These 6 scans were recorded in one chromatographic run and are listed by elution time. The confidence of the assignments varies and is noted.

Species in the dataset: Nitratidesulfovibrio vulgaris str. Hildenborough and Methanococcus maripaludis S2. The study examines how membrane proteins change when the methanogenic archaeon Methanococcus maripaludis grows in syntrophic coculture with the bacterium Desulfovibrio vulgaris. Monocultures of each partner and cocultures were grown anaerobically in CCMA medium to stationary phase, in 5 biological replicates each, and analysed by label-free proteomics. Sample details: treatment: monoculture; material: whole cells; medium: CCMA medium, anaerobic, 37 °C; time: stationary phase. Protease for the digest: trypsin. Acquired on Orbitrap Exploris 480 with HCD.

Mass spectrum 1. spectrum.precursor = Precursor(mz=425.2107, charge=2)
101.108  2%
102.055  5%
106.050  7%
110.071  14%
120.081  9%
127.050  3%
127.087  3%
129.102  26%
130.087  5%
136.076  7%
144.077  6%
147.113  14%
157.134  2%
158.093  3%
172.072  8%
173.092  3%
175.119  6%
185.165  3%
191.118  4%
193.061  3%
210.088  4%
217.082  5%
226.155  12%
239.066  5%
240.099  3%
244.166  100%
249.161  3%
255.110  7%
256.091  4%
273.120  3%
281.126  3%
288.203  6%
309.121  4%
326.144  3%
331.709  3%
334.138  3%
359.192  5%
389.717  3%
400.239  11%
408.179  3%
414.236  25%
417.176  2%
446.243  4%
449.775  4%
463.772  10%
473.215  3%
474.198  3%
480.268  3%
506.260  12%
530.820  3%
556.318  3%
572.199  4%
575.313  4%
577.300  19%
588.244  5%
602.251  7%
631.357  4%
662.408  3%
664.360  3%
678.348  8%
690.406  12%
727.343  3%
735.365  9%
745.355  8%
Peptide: NGTAFDPK, 0.99
Theoretical neutral mass: 848.4028 Da; Matched intensity: 56%; Protein match: Phosphoglucosamine mutase (glmM, Q6LYB4); Residues: 103-110; Organism: Methanococcus maripaludis
Annotation:
244.166	y2
129.102	y1-H2O
577.300	y5
147.113	y1
226.155	y2-H2O
506.260	y4
120.081	immonium F
735.365	y7
172.072	b2
678.348	y6
255.110	b3-H2O
144.077	a2
130.087	y1-NH3
359.192	y3
588.244	b6-H2O
256.091	b3-NH3
273.120	b3
326.144	b4-H2O
473.215	b5-H2O
173.092	TA internal
334.138	AFD internal
474.198	b5-NH3
101.108	immonium K

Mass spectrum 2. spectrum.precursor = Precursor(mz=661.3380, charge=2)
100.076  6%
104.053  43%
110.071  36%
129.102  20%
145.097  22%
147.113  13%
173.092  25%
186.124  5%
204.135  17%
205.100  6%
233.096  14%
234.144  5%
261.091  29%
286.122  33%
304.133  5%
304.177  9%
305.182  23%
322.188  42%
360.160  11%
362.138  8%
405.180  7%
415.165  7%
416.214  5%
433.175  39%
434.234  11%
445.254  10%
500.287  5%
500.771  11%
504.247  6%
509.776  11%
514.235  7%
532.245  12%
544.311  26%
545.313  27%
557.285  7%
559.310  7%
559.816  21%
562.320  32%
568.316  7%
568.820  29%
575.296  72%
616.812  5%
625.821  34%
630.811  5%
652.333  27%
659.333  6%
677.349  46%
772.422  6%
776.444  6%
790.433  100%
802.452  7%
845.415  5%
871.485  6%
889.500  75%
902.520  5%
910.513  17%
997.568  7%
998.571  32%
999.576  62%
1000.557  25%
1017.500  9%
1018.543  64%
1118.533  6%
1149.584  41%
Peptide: ATMEVLDKETGK, 0.99
Theoretical neutral mass: 1320.6595 Da; Matched intensity: 71%; Protein match: S-adenosylmethionine synthase (mat, P0CW63); Residues: 92-103; Organism: Methanococcus maripaludis
Annotation:
790.433	y7
889.500	y8
575.296	y10^2+
1018.543	y9
677.349	y6
104.053	immonium M
1149.584	y10
433.175	b4
625.821	y11^2+
286.122	b3-H2O
562.320	y5
261.091	ME internal
652.333	precursor-H2O^2+
544.311	y5-H2O
173.092	b2
305.182	y3
145.097	a2
129.102	y1-H2O
204.135	y2
233.096	TM internal
147.113	y1
532.245	b5
509.776	y9^2+
360.160	MEV internal
500.771	y9-H2O^2+
445.254	y8^2+
1017.500	b9
362.138	TME internal
405.180	a4
514.235	b5-H2O
415.165	b4-H2O
772.422	y7-H2O
1118.533	b10
205.100	TM-CO internal
871.485	y8-H2O
504.247	a5
659.333	y6-H2O
616.812	y11-H2O^2+
186.124	y2-H2O
416.214	y4-H2O
304.133	b3

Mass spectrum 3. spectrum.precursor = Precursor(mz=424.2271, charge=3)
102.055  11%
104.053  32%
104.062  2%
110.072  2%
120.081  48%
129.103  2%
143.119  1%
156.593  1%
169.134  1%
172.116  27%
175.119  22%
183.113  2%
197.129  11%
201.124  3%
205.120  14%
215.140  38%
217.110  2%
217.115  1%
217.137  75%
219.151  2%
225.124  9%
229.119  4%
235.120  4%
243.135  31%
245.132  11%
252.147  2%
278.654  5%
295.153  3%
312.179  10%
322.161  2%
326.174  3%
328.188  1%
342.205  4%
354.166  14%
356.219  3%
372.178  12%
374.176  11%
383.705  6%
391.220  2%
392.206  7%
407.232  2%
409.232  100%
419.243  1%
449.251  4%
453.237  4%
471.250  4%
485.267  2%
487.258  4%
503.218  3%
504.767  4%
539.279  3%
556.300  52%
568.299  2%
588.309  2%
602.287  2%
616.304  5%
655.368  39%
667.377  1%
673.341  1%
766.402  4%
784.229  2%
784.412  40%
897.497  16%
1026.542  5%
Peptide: MIELEVFPHR, 0.99
Theoretical neutral mass: 1269.6540 Da; Matched intensity: 89%; Protein match: Methyl-coenzyme M reductase I, protein D (mcrD, Q6LWZ8); Residues: 1-10; Organism: Methanococcus maripaludis
Annotation:
409.232	y3
217.137	a2
556.300	y4
120.081	immonium F
784.412	y6
655.368	y5
215.140	IE-CO internal
104.053	immonium M
243.135	IE internal
175.119	y1
897.497	y7
205.120	y3^2+
354.166	ELE-H2O internal
372.178	ELE internal
102.055	immonium E
245.132	b2
374.176	b3
312.179	y2
225.124	IE-H2O internal
392.206	y3-NH3
383.705	y6-H2O^2+
278.654	y4^2+
616.304	b5
1026.542	y8
449.251	y7^2+
487.258	b4
342.205	LEV internal
766.402	y6-H2O
471.250	ELEV internal
235.120	PH internal
504.767	y8-H2O^2+
229.119	EV internal
356.219	IEL internal
201.124	EV-CO internal
295.153	y2-NH3
539.279	y4-NH3
391.220	y3-H2O
110.072	immonium H
588.309	a5
328.188	y5^2+
156.593	y2^2+

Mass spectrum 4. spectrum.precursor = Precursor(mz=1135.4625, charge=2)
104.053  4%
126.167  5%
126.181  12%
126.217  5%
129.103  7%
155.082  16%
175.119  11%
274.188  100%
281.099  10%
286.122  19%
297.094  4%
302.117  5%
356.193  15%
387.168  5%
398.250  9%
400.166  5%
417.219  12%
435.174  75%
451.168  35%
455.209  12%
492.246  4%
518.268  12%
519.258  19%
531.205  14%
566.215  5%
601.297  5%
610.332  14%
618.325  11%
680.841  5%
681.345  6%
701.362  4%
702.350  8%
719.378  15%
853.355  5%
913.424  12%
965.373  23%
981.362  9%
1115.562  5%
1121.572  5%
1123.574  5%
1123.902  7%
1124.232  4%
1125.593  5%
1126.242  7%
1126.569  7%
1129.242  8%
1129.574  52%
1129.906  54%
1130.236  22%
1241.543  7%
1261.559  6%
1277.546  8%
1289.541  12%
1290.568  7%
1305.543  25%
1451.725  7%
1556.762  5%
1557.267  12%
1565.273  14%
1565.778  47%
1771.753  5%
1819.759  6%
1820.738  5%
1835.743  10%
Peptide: LRGAPDMGDMGGM(ox)PGMGGMPGMM, 0.45; or LRGAPDMGDM(ox)GGMPGMGGMPGMM, 0.40
Same sequence; the site is what is uncertain.
Annotation (first sequence):
435.174	y4
1305.543	b13
965.373	y10
286.122	PGM internal
531.205	PGMGGM internal
610.332	b6
913.424	b9
1835.743	b19
281.099	y2
398.250	b4
1277.546	a13
1241.543	b13-CH4SO
566.215	y5
302.117	GM(ox)P internal
1771.753	b19-CH4SO
400.166	PGMGG internal
104.053	immonium M

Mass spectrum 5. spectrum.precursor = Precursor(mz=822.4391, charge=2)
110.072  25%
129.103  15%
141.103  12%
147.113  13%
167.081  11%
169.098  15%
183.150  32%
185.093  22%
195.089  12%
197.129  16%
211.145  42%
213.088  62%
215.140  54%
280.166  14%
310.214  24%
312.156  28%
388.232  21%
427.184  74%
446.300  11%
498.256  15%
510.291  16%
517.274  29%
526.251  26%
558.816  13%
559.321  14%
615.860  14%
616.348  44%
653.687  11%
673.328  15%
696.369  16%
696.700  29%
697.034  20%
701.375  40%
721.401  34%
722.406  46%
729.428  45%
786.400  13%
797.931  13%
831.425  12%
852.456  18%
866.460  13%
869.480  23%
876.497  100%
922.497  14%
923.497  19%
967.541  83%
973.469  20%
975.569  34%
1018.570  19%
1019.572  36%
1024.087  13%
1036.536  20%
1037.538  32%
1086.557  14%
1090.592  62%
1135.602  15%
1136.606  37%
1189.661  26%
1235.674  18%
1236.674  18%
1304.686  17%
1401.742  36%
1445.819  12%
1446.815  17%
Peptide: EIPDVDVFLVEGGVR, 0.99
Theoretical neutral mass: 1642.8566 Da; Matched intensity: 38%; Protein match: F420-non-reducing hydrogenase subunit (vhuG, Q6LWL4); Residues: 49-63; Organism: Methanococcus maripaludis
Annotation:
876.497	y8
427.184	PDVD internal
1090.592	y10
215.140	a2
729.428	y7
616.348	y6
701.375	y13^2+
1401.742	y13
975.569	y9
517.274	y5
312.156	PDV internal
1189.661	y11
526.251	PDVDV internal
388.232	y4
1304.686	y12
Apparently also in the isolation window: GHKIEGVPSLPLVVNAEFESLVK (3+, m/z 821.46): y1 147.113, b2 195.089, y4 446.300, b7 721.401, y6 722.406, y8 922.497, b10 1018.570, y9 1036.536, y10 1135.602

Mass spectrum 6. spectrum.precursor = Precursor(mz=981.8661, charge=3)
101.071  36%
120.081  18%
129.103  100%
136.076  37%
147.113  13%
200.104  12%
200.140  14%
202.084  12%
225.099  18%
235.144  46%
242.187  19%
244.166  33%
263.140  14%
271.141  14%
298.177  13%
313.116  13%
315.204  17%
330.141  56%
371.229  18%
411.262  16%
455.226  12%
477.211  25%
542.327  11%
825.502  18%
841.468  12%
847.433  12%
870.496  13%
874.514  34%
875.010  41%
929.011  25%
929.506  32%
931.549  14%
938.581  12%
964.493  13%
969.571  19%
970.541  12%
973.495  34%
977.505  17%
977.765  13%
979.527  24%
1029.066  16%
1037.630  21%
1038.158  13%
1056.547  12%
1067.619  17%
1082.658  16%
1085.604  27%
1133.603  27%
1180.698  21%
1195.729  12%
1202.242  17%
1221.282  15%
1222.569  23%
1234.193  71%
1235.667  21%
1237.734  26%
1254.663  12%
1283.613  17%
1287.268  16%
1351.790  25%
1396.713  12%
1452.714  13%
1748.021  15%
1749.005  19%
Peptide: SNQFPSILVTPSPAHLNWLAVENIAPK, 0.99
Theoretical neutral mass: 2942.5654 Da; Matched intensity: 42%; Protein match: Uncharacterized protein (MMP0950, Q6LYP0); Residues: 356-382; Organism: Methanococcus maripaludis
Annotation:
129.103	y1-H2O
1234.193	y23^2+
330.141	b3
101.071	immonium Q
244.166	y2
929.506	y17^2+ 13C
1085.604	y20^2+
929.011	y17^2+
477.211	b4
979.527	y18^2+
120.081	immonium F
315.204	y3
411.262	y4-NH3
1029.066	y19^2+
147.113	y1
298.177	y3-NH3
313.116	b3-NH3
1254.663	y11
970.541	y18-H2O^2+
202.084	b2
841.468	y8
542.327	y5
Apparently also in the isolation window: LKEVADTIVIIPNDKLLEIVQNVPLR (3+, m/z 981.58): b2 242.187, b3 371.229, b8 870.496, y8 938.581, y9 1067.619, b11 1195.729, y15 1748.021